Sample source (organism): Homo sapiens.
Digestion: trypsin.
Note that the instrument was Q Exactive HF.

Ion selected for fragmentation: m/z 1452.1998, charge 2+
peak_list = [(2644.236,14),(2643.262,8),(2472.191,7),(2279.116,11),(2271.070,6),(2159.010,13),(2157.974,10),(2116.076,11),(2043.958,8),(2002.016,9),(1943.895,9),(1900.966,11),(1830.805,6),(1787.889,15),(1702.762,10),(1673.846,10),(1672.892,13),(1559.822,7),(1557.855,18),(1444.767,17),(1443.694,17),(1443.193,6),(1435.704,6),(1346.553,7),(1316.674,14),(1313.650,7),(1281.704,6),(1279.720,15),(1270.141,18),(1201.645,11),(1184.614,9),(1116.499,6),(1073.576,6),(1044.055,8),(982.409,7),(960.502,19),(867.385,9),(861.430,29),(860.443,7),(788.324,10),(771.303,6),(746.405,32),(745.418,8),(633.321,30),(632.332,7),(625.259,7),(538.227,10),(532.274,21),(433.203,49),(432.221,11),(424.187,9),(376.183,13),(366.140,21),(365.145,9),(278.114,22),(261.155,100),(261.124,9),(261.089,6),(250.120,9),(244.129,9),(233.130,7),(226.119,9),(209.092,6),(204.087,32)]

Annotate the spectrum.
233.130: int. PY-CO
244.129: y2-NH3
250.120: a2
261.089: b2-NH3
261.124: int. PY
261.155: y2
278.114: b2
365.145: b3
376.183: y3
424.187: int. PYY
433.203: y4
532.274: y5
538.227: int. PYYN
625.259: b5
633.321: y6
746.405: y7
771.303: b6-NH3
788.324: b6
861.430: y8
960.502: y9
1073.576: y10
1116.499: b9
1184.614: y11-NH3
1201.645: y11
1270.141: y22(2+)
1313.650: y23(2+)
1316.674: y12
1346.553: b11
1443.193: precursor-H2O(2+)
1443.694: precursor-NH3(2+)
1444.767: y13
1557.855: y14
1672.892: y15
1702.762: b14
1787.889: y16
1830.805: b15
1900.966: y17
1943.895: b16
2002.016: y18
2116.076: y19
2157.974: b18
2271.070: b19
2279.116: y20
2643.262: b23

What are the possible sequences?
  NYSPYYNTIDDLKDQIVDLTVGN[Deamidated]NK: firm

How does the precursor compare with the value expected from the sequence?
The computed m/z is 1452.2009; the error is therefore -0.8 ppm.

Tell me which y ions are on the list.
y2, y3, y4, y5, y6, y7, y8, y9, y10, y11, y12, y13, y14, y15, y16, y17, y18, y19, y20, y22 and y23.